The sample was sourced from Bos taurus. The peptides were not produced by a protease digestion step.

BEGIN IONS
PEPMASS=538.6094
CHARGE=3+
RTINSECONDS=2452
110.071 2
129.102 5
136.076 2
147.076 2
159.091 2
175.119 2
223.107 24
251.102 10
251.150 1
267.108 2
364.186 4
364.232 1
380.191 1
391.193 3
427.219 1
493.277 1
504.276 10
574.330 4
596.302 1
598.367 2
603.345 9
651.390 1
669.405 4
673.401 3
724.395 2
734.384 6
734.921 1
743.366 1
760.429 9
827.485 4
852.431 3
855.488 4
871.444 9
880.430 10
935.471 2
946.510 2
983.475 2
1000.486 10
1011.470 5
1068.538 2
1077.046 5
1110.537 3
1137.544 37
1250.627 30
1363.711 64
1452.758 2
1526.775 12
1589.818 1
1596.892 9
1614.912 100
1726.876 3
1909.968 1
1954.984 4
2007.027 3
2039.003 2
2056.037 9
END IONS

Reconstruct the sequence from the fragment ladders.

The neutral mass of the precursor (m/z 538.6094, 3+) is 1612.806 Da.

y ladder (C-terminus first), start = water + proton (19.018):
y1 175.119: +156.101 = R
y3 391.193: +216.074 = a gap, perhaps C + L/I, or D + T, or E + S
y4 504.276: +113.083 = L/I
y5 603.345: +99.069 = V
y6 734.384: +131.039 = M
y7 871.444: +137.060 = H
y8 1000.486: +129.042 = E
y9 1137.544: +137.058 = H
y10 1250.627: +113.083 = L/I
y11 1363.711: +113.084 = L/I
y12 1526.775: +163.064 = Y
Remainder from the last y ion to MH+: 87.04 = S

b series (read from the N-terminus; start 1.007, a proton):
b2 251.102: +250.095 = a gap, perhaps C + F, or S + Y
b3 364.186: +113.084 = L/I
b? 743.366: +379.180 = a stretch of undetermined residues
b? 880.430: +137.064 = H
b? 1011.470: +131.040 = M
b? 1110.537: +99.067 = V

What the steps support is SYLLHEHMVL<gap 216.074>R; they leave the rest open. Each L may be isoleucine.

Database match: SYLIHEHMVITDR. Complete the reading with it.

216.074 = TD (calculated 216.075)
The whole peptide comes to 1612.803 Da, against 1612.806 measured.

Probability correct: 99%
Marked peaks: 110.071 -> imm H, 136.076 -> imm Y, 175.119 -> y1, 223.107 -> a2, 251.102 -> b2, 251.150 -> internal IH, 267.108 -> internal HE, 364.186 -> b3, 364.232 -> internal LIH, 380.191 -> internal IHE, 391.193 -> y3, 427.219 -> y7-H2O 2+, 493.277 -> internal LIHE, 504.276 -> y4, 603.345 -> y5, 734.384 -> y6, 743.366 -> b6, 852.431 -> a7, 871.444 -> y7, 880.430 -> b7, 983.475 -> a8, 1000.486 -> y8, 1011.470 -> b8, 1110.537 -> b9, 1137.544 -> y9, 1250.627 -> y10, 1363.711 -> y11, 1526.775 -> y12
Likely also present: ERALKAWSVARLSQ/3 at m/z 538.98, with 147.076 -> y1, 574.330 -> y5, 598.367 -> b5, 669.405 -> b6, 673.401 -> y6, 760.429 -> y7, 855.488 -> b7, 946.510 -> y8